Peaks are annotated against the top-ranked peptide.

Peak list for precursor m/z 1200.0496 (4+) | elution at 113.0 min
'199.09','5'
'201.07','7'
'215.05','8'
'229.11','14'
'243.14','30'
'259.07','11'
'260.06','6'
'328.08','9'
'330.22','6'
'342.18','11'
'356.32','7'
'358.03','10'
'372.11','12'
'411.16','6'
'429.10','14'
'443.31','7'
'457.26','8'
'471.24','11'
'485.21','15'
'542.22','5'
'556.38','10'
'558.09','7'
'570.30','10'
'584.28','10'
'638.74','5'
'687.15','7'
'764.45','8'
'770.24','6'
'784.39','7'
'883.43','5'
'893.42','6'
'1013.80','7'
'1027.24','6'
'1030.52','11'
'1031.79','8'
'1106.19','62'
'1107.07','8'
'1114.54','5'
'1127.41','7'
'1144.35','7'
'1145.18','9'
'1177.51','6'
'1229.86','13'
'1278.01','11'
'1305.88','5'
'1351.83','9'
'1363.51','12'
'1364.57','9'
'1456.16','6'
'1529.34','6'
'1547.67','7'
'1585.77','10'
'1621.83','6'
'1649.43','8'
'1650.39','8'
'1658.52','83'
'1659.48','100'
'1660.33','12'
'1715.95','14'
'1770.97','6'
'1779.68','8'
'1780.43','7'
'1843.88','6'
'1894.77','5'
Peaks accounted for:
mz,ion
764.45,y6
893.42,y7
1030.52,y8
1177.51,y9
1363.51,y11
1621.83,y13
1145.18,y18^2+
1278.01,y20^2+
1351.83,y21^2+
1658.52,y26^2+
1106.19,y26^3+
1779.68,y28^2+
1843.88,y29^2+
1229.86,y29^3+
243.14,b2
356.32,b3
485.21,b4
584.28,b5
342.18,b6^2+
883.43,b8
215.05,a2
457.26,a4
784.39,a7
556.38,b10^2+ or a5
1364.57,y11 isotope
Interpretation: LELEVVEAEVEEIPEEEEFHEVEEYFEEGEFHEVEEFIK (very high)
PTMs: none | Precursor error: +2.1 ppm | Cleavages seen: 18 of 38 | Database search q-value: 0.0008 | Organism: Homo sapiens | Measured neutral mass: 4796.169 Da | Residues the ladder does not order: L1-E2, E7-A8, E9-V10, E12-I13, P14-E18, H20-E21, V22-F26, G29-E30, V34-K39

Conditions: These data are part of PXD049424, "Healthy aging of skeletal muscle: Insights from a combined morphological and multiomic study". Organism: Homo sapiens. Sample details: material: skeletal muscle biopsy; clinical group: healthy (no neuromuscular disorder); extract: whole tissue protein lysate, tryptic digest. Protease used: trypsin. Acquired on Orbitrap Fusion Lumos with HCD. The fragment scans are low resolution (about ±0.5 m/z).